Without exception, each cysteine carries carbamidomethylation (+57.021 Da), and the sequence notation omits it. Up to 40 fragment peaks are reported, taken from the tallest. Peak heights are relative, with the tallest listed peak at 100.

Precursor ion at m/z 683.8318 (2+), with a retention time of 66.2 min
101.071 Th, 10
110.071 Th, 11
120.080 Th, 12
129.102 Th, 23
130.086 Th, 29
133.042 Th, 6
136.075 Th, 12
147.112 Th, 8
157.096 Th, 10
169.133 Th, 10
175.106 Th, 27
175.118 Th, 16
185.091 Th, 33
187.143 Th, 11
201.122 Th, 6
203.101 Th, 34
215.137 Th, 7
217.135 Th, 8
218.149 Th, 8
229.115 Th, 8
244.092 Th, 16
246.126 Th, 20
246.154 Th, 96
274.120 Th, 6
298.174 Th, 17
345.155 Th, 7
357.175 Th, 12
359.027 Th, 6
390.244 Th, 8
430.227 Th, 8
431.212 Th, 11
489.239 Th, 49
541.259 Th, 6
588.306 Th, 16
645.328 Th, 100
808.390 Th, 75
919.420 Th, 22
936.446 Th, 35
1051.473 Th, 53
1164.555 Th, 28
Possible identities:
1) TTLDQYGVGADAR - very strong
Mods: none; Chemical formula: C57H91N17O22; Monoisotopic mass: 1365.6525 Da; Precursor mass error: -2.5 ppm; Explained intensity: 83%; Backbone bonds with an ion: 9 of 12; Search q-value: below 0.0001; Protein: FERMT2 (MEDL_4522, A0A8S3PYD6); Residues: 66-78; Taxon: Mytilus edulis
Peak annotations: y1 at 175.118; y2 at 246.154; y5 at 489.239; y6 at 588.306; y7 at 645.328; y8 at 808.390; y9 at 936.446; y10 at 1051.473; y11 at 1164.555; b2 at 203.101; b4 at 431.212; y9-17 at 919.420; b2-18 at 185.091; b3-18 at 298.174; b5-18 at 541.259; a2 at 175.106; int. GV-28 at 129.102; int. GV at 157.096; int. TL-28 at 187.143; int. LD-28 at 201.122; int. TL at 215.137; int. LD at 229.115; int. DQ at 244.092; int. LDQ at 357.175; imm. Q at 101.071; imm. Y at 136.075

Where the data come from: Sample from Mytilus edulis. Experimental condition: material: digestive gland mitochondria; extract: phosphoprotein enrichment; treatment: normoxic control. Digestion of the proteins employed trypsin. Note that the instrument was Q Exactive.